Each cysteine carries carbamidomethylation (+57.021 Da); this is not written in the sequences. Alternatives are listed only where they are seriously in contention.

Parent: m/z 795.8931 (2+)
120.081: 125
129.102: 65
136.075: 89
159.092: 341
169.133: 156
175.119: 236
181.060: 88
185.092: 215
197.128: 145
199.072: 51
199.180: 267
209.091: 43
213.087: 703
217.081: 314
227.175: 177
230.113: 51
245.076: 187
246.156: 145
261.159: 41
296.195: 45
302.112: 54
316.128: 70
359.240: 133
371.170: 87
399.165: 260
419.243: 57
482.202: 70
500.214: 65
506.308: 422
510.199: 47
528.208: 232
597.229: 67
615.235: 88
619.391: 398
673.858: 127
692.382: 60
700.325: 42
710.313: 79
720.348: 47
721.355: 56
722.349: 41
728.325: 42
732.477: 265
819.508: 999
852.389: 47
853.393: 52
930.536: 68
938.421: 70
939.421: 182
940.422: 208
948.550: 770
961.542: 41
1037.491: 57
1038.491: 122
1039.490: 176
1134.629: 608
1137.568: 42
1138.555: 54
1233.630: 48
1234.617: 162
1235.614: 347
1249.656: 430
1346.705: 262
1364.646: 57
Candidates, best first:
#1 DEPDWESLIFLAR (99%)
Mods: none
Intensity explained: 72%
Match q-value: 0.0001
Protein's organism: Mus musculus
Measured neutral mass: 1589.772 Da
Order not fixed by the main ion series: D1-E2
Fragment ions:
- 175.12: y1+
- 246.16: y2+
- 359.24: y3+
- 506.31: y4+
- 619.39: y5+
- 732.48: y6+
- 819.51: y7+
- 948.55: y8+
- 1134.63: y9+
- 1249.66: y10+
- 1346.71: y11+
- 673.86: y11++
- 245.08: b2+
- 930.54: y8-H2O+
- 217.08: a2+
- 185.09: int PD-CO
- 199.18: int LI-CO
- 213.09: int PD
- 227.18: int LI
- 261.16: int IF
- 302.11: int DW
- 316.13: int WE
- 399.17: int PDW
- 528.21: int EPDW
- 615.24: int PDWES
- 728.33: int PDWESL
- 120.08: imm(F)
- 159.09: imm(W)

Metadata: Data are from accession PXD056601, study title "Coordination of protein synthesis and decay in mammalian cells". Sampled organism(s): Mus musculus. Proteolytic enzyme: trypsin. Measured on Orbitrap Exploris 480 (HCD).